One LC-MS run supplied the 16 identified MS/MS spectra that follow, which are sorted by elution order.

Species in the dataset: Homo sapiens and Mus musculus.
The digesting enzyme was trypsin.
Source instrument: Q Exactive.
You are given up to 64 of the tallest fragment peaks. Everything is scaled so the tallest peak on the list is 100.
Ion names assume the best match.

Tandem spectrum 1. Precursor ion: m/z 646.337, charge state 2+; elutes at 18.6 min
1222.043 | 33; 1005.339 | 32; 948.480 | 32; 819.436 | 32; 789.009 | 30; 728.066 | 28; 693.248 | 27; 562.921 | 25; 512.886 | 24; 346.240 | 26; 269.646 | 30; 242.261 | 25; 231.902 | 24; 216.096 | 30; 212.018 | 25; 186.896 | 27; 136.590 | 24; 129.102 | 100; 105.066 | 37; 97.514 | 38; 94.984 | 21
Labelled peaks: 346.240 y3 | 819.436 y7 | 948.480 y8 | 216.096 b2 | 129.102 y1-18
Peptide call: SQKEINDMKAK
Confidence: highly likely
Modified residues: none | Matched intensity: 33% | Organism: Homo sapiens

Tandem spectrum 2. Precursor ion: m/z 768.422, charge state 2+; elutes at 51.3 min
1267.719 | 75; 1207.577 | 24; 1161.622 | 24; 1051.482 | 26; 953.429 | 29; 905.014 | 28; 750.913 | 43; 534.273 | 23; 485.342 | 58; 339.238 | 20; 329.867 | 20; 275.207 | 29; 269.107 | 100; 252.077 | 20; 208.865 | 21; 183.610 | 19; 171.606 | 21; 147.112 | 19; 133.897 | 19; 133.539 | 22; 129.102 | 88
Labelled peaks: 147.112 y1 | 275.207 y2 | 485.342 y4 | 1267.719 y14 | 269.107 b2 | 1051.482 b12 | 129.102 y1-18 | 339.238 int PLK
Peptide call: MHGGGPSVTAGVPLKK
Confidence: highly likely
Modified residues: none | Matched intensity: 57%

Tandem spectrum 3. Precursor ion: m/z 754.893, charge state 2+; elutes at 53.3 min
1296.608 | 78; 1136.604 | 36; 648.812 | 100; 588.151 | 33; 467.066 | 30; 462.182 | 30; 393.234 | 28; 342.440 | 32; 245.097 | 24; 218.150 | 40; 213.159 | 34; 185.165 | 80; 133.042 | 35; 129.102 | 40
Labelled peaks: 218.150 y2 | 1136.604 y9 | 1296.608 y10 | 648.812 y10(2+) | 213.159 b2 | 129.102 y1-18 | 185.165 a2 | 133.042 Imm-C(cam)
Peptide call: IVC[+57.0215]YEEKQIQAK
Confidence: highly likely
Modified residues: carbamidomethylation on C3 | Matched intensity: 71% | Organism: Homo sapiens

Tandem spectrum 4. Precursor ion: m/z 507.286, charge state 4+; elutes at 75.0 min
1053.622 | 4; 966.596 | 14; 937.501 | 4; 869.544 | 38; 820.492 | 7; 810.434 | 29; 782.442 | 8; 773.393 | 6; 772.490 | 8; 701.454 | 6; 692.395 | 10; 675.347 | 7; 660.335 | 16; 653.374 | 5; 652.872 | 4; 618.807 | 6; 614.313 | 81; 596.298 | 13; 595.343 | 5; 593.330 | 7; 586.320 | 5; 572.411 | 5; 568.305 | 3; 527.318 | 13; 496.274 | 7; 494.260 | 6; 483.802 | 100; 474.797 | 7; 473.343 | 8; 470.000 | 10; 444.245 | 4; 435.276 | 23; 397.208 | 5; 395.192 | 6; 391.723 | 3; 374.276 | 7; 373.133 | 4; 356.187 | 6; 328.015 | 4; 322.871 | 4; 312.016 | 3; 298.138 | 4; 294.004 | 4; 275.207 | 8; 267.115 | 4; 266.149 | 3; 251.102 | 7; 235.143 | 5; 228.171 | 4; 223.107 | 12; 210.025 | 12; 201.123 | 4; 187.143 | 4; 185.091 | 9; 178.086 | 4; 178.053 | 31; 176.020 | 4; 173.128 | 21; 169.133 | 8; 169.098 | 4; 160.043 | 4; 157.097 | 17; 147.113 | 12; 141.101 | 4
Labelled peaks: 147.113 y1 | 275.207 y2 | 374.276 y3 | 473.343 y4 | 572.411 y5 | 701.454 y6 | 772.490 y7 | 869.544 y8 | 435.276 y8(2+) | 966.596 y9 | 483.802 y9(2+) | 322.871 y9(3+) | 1053.622 y10 | 527.318 y10(2+) | 614.313 b6 | 356.187 b7(2+) | 810.434 b8 | 474.797 y9-18(2+) | 596.298 b6-18 | 397.208 b8-17(2+) | 586.320 a6 | 782.442 a8 | 141.101 int PA-28 | 157.097 int SP-28 | 169.098 int PA | 185.091 int SP | 223.107 int YS-28 | 228.171 int VK | 251.102 int YS | 266.149 int PPA | 298.138 int PAE | 373.133 int EEGG | 395.192 int PPAE | 494.260 int PPAEV | 496.274 int PAEVV | 593.330 int PPAEVV | 595.343 int PAEVVV
Peptide call: KLEEGGPVYSPPAEVVVKK
Confidence: almost certain
Modified residues: none | Matched intensity: 72% | Organism: Homo sapiens

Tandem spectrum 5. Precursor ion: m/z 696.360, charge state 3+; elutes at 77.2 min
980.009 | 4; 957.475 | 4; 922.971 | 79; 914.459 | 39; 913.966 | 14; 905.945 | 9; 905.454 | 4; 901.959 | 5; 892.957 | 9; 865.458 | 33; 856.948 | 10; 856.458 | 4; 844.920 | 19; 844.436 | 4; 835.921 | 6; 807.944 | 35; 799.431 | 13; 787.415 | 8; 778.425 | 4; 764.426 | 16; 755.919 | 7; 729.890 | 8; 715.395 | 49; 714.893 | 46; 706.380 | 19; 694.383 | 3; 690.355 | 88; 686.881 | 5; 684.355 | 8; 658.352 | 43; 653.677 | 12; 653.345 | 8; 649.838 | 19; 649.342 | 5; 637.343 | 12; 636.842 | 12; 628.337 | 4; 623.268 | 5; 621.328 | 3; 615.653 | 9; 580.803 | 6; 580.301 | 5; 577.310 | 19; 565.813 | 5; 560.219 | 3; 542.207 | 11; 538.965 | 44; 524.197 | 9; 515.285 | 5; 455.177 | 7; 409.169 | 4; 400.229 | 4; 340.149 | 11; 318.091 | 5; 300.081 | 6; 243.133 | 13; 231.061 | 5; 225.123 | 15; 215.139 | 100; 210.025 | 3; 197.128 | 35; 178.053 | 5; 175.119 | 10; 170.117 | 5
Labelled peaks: 175.119 y1 | 400.229 y3 | 515.285 y8(2+) | 565.813 y9(2+) | 658.352 y11(2+) | 714.893 y12(2+) | 764.426 y13(2+) | 807.944 y14(2+) | 865.458 y15(2+) | 577.310 y15(3+) | 922.971 y16(2+) | 615.653 y16(3+) | 653.345 y17(3+) | 243.133 b2 | 560.219 b5 | 892.957 b16(2+) | 621.328 y10-17(2+) | 649.342 y11-18(2+) | 649.838 y11-17(2+) | 706.380 y12-17(2+) | 755.919 y13-17(2+) | 799.431 y14-17(2+) | 856.458 y15-18(2+) | 856.948 y15-17(2+) | 913.966 y16-18(2+) | 914.459 y16-17(2+) | 225.123 b2-18 | 340.149 b3-18 | 455.177 b4-18 | 542.207 b5-18 | 215.139 a2 | 690.355 parent-18(3+) | 231.061 int DD | 300.081 int DDS-18 | 318.091 int DDS | 653.677 y17(3+) 13C | 715.395 y12(2+) 13C
Peptide call: EIDDSVLGQTGPYRRPQR
Confidence: almost certain
Modified residues: none | Matched intensity: 77% | Organism: Homo sapiens

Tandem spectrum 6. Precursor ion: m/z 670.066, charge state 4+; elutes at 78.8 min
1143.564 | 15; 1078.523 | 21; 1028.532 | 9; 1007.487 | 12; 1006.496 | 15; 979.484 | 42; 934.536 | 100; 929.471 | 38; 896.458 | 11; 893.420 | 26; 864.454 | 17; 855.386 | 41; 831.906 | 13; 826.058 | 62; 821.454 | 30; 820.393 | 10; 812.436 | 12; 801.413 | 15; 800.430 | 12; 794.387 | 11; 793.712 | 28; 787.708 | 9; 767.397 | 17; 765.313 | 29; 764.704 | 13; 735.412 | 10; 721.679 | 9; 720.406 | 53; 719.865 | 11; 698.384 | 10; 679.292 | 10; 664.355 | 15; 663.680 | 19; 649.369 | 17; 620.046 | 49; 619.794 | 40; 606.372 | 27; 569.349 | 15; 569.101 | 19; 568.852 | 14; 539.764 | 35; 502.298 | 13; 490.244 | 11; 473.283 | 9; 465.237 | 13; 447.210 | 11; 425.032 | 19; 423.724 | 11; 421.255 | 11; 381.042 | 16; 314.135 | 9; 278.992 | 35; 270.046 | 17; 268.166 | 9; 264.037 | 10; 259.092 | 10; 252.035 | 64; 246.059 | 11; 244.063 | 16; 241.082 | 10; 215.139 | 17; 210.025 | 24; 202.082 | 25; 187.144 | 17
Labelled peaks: 765.313 y6 | 893.420 y7 | 447.210 y7(2+) | 1006.496 y8 | 767.397 y13(2+) | 831.906 y14(2+) | 721.679 y18(3+) | 764.704 y19(3+) | 793.712 y20(3+) | 826.058 y21(3+) | 619.794 y21(4+) | 202.082 b2 | 620.046 y21(4+) 13C
Peptide call: SNPSENEEKEAQSQLIKSDEMQR
Confidence: highly likely
Modified residues: none | Matched intensity: 25% | Organism: Homo sapiens
Probably mixed in: TSGRVAVEEVDEEGKFVR, 3+, precursor 669.68. Ions: 421.255 y3 | 606.372 y5 | 735.412 y6 | 800.430 b8 | 864.454 y7 | 929.471 b9 | 979.484 y8 | 1028.532 b10 | 1143.564 b11

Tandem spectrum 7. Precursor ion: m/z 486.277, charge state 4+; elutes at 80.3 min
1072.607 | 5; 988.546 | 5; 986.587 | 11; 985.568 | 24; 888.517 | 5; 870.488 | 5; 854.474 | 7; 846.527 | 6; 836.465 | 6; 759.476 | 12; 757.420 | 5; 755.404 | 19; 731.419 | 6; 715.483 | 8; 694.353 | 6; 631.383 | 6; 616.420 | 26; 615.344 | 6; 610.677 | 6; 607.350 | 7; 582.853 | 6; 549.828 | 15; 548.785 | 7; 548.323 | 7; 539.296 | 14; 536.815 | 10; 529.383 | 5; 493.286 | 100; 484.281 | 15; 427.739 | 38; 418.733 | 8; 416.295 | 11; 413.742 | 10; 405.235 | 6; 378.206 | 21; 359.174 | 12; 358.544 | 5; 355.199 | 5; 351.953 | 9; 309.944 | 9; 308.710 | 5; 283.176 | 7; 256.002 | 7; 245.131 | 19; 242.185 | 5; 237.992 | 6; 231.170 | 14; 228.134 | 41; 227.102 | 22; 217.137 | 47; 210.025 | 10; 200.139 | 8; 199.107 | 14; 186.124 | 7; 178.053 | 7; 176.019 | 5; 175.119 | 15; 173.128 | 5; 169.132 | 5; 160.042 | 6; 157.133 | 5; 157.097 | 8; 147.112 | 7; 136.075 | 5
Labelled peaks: 175.119 y1 | 416.295 y3 | 529.383 y4 | 616.420 y5 | 308.710 y5(2+) | 715.483 y6 | 846.527 y7 | 1072.607 y9 | 536.815 y9(2+) | 242.185 b2 | 548.785 b10(2+) | 200.139 y3-17(2+)
Peptide call: LKDQDKAAPEMVSLLKR
Confidence: highly likely
Modified residues: none | Matched intensity: 14% | Organism: Homo sapiens

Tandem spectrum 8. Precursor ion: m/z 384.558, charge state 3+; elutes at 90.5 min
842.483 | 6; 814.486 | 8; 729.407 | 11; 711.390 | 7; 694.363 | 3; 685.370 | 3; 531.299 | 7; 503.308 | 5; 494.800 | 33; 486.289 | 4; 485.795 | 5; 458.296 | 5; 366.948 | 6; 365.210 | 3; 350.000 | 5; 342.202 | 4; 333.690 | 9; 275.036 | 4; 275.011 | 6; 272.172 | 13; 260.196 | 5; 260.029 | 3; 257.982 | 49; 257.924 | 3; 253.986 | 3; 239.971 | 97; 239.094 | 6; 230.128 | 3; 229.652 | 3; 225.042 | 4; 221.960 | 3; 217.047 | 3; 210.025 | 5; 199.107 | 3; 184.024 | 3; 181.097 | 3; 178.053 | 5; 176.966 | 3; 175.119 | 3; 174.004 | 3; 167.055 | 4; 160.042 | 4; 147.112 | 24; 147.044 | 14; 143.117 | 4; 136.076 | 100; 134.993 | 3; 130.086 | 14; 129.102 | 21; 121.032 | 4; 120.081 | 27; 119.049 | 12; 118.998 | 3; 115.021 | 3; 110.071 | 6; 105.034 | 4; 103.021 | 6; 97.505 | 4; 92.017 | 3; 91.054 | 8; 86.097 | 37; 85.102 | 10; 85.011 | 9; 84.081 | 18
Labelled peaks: 147.112 y1 | 260.196 y2 | 458.296 y4 | 229.652 y4(2+) | 494.800 y9(2+) | 694.363 b6 | 129.102 y1-18 | 130.086 y1-17 | 485.795 y9-18(2+) | 486.289 y9-17(2+) | 84.081 Imm-K-17 | 86.097 Imm-L/I | 120.081 Imm-F | 136.076 Imm-Y
Peptide call: YGIRGFPTIK
Confidence: highly likely
Modified residues: none | Matched intensity: 43% | Organism: Homo sapiens

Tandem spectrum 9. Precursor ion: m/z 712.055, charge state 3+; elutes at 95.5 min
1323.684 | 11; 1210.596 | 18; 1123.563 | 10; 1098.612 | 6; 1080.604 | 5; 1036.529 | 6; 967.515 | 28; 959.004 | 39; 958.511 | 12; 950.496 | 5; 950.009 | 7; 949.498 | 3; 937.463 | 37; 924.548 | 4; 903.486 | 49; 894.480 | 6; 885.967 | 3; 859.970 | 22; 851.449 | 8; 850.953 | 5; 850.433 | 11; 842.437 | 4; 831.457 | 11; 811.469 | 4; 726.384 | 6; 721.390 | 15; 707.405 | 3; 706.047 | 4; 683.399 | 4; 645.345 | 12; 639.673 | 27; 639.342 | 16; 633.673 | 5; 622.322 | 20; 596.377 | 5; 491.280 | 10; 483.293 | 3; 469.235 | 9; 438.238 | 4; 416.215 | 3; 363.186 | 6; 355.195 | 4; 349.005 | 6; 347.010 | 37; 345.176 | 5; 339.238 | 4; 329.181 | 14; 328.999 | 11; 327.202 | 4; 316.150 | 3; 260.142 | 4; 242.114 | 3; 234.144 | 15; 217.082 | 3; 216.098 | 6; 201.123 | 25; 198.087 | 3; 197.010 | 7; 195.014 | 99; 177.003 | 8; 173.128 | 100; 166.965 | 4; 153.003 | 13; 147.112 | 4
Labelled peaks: 147.112 y1 | 234.144 y2 | 363.186 y3 | 491.280 y4 | 622.322 y5 | 721.390 y6 | 850.433 y7 | 937.463 y8 | 469.235 y8(2+) | 1036.529 y9 | 1123.563 y10 | 1210.596 y11 | 1323.684 y12 | 726.384 y13(2+) | 831.457 y15(2+) | 859.970 y16(2+) | 903.486 y17(2+) | 967.515 y18(2+) | 645.345 y18(3+) | 201.123 b2 | 329.181 b3 | 416.215 b4 | 811.469 b8 | 924.548 b9 | 1098.612 b11 | 345.176 y3-18 | 851.449 y16-17(2+) | 894.480 y17-18(2+) | 958.511 y18-18(2+) | 959.004 y18-17(2+) | 1080.604 b11-18 | 173.128 a2 | 706.047 parent-18(3+) | 198.087 int QS-18 | 216.098 int QS | 217.082 int SE | 242.114 int SGP | 260.142 int MK | 316.150 int VSE | 339.238 int PLK | 355.195 int SGPL
Peptide call: SIQSGPLKISSVSEVMKESK
Confidence: almost certain
Modified residues: none | Matched intensity: 66% | Organism: Homo sapiens

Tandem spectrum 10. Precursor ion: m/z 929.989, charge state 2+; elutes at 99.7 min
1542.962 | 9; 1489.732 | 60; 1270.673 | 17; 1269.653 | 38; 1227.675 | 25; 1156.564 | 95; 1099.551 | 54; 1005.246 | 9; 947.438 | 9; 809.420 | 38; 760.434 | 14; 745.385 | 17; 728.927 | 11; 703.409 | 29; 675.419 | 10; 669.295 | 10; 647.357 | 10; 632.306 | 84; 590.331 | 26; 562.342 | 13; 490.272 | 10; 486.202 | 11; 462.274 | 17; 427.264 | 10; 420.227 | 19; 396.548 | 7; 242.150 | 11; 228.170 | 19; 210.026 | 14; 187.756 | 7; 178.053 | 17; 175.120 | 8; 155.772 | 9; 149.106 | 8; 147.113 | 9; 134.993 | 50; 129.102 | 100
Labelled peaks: 147.113 y1 | 420.227 y3 | 632.306 y5 | 745.385 y6 | 1099.551 y9 | 1156.564 y10 | 1269.653 y11 | 1489.732 y13 | 809.420 y14(2+) | 242.150 b3 | 427.264 b5 | 590.331 b6 | 703.409 b7 | 760.434 b8 | 1227.675 b12 | 129.102 y1-18 | 675.419 a7 | 228.170 int VK | 462.274 int KGYL | 486.202 int LPDC[+57.0215]
Peptide call: AAVKGYLGPEQLPDC[+57.0215]LK
Confidence: almost certain
Modified residues: carbamidomethylation on C15 | Matched intensity: 76% | Organism: Homo sapiens

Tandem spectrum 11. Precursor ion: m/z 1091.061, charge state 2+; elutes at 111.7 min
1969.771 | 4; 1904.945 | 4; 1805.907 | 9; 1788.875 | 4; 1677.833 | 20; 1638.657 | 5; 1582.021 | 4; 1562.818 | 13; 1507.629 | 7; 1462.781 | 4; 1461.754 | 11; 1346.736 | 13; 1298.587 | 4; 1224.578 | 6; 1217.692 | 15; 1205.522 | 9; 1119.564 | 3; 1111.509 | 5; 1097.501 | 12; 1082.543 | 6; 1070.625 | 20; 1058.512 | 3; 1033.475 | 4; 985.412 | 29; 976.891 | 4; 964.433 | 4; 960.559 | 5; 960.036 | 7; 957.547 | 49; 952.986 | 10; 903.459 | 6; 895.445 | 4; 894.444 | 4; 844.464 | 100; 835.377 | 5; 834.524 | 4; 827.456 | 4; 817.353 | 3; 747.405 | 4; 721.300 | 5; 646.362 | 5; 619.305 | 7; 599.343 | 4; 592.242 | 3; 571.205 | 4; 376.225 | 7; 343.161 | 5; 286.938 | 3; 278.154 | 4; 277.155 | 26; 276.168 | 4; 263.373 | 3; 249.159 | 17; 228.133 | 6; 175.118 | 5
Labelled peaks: 175.118 y1 | 276.168 y2 | 646.362 y6 | 747.405 y7 | 844.464 y8 | 957.547 y9 | 1070.625 y10 | 1217.692 y11 | 1346.736 y12 | 1461.754 y13 | 1562.818 y14 | 1677.833 y15 | 1805.907 y16 | 903.459 y16(2+) | 1904.945 y17 | 952.986 y17(2+) | 277.155 b2 | 376.225 b3 | 619.305 b5 | 835.377 b7 | 964.433 b8 | 1111.509 b9 | 1224.578 b10 | 1788.875 y16-17 | 894.444 y16-18(2+) | 249.159 a2 | 1082.543 parent-17(2+) | 228.133 int VQ | 343.161 int VQD
Peptide call: YLVQDTDEFILPTGANKTR
Confidence: almost certain
Modified residues: none | Matched intensity: 73%

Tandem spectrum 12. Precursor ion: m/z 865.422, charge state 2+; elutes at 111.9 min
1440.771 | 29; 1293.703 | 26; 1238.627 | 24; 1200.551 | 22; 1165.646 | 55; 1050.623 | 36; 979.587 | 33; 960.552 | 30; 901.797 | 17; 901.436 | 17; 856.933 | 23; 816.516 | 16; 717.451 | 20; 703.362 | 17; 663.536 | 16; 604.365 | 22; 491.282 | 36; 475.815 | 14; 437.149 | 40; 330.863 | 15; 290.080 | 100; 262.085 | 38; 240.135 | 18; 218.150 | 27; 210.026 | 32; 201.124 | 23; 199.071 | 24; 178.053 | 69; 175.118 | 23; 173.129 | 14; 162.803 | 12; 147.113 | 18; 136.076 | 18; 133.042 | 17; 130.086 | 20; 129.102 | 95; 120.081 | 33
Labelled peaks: 147.113 y1 | 491.282 y4 | 604.365 y5 | 717.451 y6 | 816.516 y7 | 979.587 y8 | 1050.623 y9 | 1165.646 y10 | 1293.703 y11 | 1440.771 y12 | 290.080 b2 | 437.149 b3 | 129.102 y1-18 | 130.086 y1-17 | 133.042 a1 | 262.085 a2 | 173.129 int LS-28 | 201.124 int LS | 120.081 Imm-F | 136.076 Imm-Y
Peptide call: C[+57.0215]EFQDAYVLLSEKK
Confidence: highly likely
Modified residues: carbamidomethylation on C1 | Matched intensity: 63%

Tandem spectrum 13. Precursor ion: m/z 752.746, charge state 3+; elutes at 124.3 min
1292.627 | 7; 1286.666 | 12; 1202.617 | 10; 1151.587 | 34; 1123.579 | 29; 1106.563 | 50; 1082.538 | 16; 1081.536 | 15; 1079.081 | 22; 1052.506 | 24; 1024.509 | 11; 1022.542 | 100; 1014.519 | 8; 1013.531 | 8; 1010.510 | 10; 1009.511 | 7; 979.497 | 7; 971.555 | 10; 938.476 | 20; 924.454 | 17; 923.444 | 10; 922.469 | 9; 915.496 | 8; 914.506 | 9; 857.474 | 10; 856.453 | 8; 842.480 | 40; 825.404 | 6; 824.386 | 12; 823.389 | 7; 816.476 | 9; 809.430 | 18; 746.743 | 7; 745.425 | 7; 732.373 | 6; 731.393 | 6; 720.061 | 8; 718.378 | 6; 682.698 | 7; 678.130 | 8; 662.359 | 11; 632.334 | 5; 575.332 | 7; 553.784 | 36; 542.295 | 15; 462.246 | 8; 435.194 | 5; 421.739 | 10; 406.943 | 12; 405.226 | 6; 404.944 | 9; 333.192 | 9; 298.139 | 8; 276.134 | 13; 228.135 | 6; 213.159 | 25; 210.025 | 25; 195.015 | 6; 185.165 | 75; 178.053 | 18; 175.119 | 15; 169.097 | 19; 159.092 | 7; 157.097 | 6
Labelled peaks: 333.192 y2 | 632.334 y5 | 745.425 y6 | 842.480 y7 | 421.739 y7(2+) | 914.506 y16(2+) | 1022.542 y18(2+) | 1079.081 y19(2+) | 213.159 b2 | 1286.666 b12 | 1013.531 y18-18(2+) | 185.165 a2 | 746.743 parent-18(3+) | 159.092 Imm-W
Peptide call: VLSEDAIRTATEKPLGELWK
Confidence: highly likely
Modified residues: none | Matched intensity: 35% | Organism: Homo sapiens
Probably mixed in: AGGPGLERGEAGVPAEFSIWTR, 3+, precursor 753.05. Ions: 175.119 y1 | 462.246 y3 | 575.332 y4 | 662.359 y5 | 809.430 y6 | 924.454 b10 | 938.476 y7 | 1009.511 y8 | 1052.506 b12 | 1106.563 y9 | 1151.587 b13

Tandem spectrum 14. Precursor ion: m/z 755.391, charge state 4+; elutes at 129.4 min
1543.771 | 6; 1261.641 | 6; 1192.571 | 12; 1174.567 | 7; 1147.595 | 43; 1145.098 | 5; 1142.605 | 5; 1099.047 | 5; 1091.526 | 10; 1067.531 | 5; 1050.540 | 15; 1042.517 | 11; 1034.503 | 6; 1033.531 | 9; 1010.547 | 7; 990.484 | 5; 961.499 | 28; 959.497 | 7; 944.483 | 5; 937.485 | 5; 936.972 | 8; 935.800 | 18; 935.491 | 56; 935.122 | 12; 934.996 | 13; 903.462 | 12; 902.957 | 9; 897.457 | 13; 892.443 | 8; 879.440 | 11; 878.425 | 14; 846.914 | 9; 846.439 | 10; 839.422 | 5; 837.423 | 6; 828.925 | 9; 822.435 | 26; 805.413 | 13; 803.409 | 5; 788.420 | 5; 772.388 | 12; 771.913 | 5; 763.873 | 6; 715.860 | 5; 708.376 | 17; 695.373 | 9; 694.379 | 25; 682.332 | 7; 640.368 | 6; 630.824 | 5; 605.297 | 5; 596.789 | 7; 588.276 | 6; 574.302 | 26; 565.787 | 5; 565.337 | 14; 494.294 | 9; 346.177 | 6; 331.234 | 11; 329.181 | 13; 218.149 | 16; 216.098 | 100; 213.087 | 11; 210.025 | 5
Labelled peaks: 218.149 y2 | 331.234 y3 | 494.294 y4 | 565.337 y5 | 694.379 y6 | 822.435 y7 | 1050.540 y9 | 1147.595 y10 | 574.302 y10(2+) | 1261.641 y11 | 1145.098 y20(2+) | 897.457 y24(3+) | 216.098 b2 | 329.181 b3 | 879.440 b16(2+) | 1042.517 b19(2+) | 1099.047 b20(2+) | 805.413 y7-17 | 1033.531 y9-17 | 565.787 y10-17(2+) | 213.087 int PD
Peptide call: SQIGNTESELKKLAEENPDLQEAYIAK
Confidence: highly likely
Modified residues: none | Matched intensity: 49%
Probably mixed in: TPFLLSGTSYKDLMPHDLAR, 3+, precursor 754.73. Ions: 346.177 b3 | 708.376 y6 | 839.422 y7 | 1067.531 b10

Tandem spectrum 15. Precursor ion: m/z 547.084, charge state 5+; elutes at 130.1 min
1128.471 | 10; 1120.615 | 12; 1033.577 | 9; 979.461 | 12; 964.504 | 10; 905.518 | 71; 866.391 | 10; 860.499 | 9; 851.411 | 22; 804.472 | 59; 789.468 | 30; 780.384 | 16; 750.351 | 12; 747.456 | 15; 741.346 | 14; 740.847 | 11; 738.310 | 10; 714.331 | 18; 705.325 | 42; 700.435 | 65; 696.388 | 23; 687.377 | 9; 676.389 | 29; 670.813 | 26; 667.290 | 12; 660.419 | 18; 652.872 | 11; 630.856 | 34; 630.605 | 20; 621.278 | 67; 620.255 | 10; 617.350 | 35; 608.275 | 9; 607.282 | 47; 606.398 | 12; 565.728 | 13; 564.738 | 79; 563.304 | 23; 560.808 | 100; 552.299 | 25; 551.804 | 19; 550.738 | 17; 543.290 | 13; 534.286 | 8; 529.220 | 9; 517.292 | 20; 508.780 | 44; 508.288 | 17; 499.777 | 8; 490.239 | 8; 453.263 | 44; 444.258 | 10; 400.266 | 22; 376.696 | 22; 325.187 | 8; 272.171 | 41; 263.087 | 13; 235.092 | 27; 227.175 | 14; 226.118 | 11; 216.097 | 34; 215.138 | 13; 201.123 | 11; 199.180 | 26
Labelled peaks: 272.171 y2 | 400.266 y3 | 660.419 y5 | 747.456 y6 | 804.472 y7 | 905.518 y8 | 453.263 y8(2+) | 1033.577 y9 | 517.292 y9(2+) | 1120.615 y10 | 560.808 y10(2+) | 617.350 y11(2+) | 652.872 y12(2+) | 696.388 y13(2+) | 263.087 b2 | 620.255 b5 | 529.220 b9(2+) | 1128.471 b10 | 564.738 b10(2+) | 621.278 b11(2+) | 670.813 b12(2+) | 714.331 b13(2+) | 444.258 y8-18(2+) | 508.288 y9-18(2+) | 508.780 y9-17(2+) | 551.804 y10-18(2+) | 552.299 y10-17(2+) | 687.377 y13-18(2+) | 705.325 b13-18(2+) | 740.847 b14-18(2+) | 235.092 a2 | 201.123 int LS | 216.097 int SQ | 741.346 b14-18(2+) 13C
Peptide call: MMKNDWHGGAIVSALSQTGSLFKPR
Confidence: almost certain
Modified residues: none | Matched intensity: 64% | Organism: Homo sapiens

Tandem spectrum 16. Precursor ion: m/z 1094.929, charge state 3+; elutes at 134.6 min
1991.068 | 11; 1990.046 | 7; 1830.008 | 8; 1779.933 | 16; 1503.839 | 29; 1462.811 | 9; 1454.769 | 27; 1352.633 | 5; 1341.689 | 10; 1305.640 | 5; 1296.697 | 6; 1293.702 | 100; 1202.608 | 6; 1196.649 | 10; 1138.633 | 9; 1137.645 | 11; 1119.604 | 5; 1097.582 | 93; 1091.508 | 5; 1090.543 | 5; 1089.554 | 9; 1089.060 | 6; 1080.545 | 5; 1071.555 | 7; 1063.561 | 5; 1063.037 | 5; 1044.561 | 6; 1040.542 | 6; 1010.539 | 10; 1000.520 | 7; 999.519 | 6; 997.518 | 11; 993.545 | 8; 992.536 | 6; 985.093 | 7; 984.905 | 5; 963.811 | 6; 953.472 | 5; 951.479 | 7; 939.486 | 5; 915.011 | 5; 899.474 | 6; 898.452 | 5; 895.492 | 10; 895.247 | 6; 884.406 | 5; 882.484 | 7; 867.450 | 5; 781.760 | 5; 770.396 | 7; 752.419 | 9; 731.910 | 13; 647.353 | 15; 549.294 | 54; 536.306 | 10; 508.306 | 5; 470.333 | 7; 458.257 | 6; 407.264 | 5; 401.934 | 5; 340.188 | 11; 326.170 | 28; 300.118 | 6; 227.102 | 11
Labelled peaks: 470.333 y4 | 899.474 y8 | 1000.520 y9 | 1097.582 y10 | 549.294 y10(2+) | 1196.649 y11 | 1293.702 y12 | 647.353 y12(2+) | 1503.839 y14 | 752.419 y14(2+) | 915.011 y17(2+) | 770.396 b7 | 898.452 b8 | 997.518 b9 | 1341.689 b12 | 1454.769 b13 | 1779.933 b16 | 1080.545 y10-17 | 300.118 b3-18 | 227.102 int EP | 326.170 int PLD | 340.188 int PEL | 407.264 int PLPV | 458.257 int KSEL | 536.306 int PLDPL
Peptide call: STEPELIQVKSELPLDPLPVPTEEGNPLLK
Confidence: highly likely
Modified residues: none | Matched intensity: 65% | Organism: Homo sapiens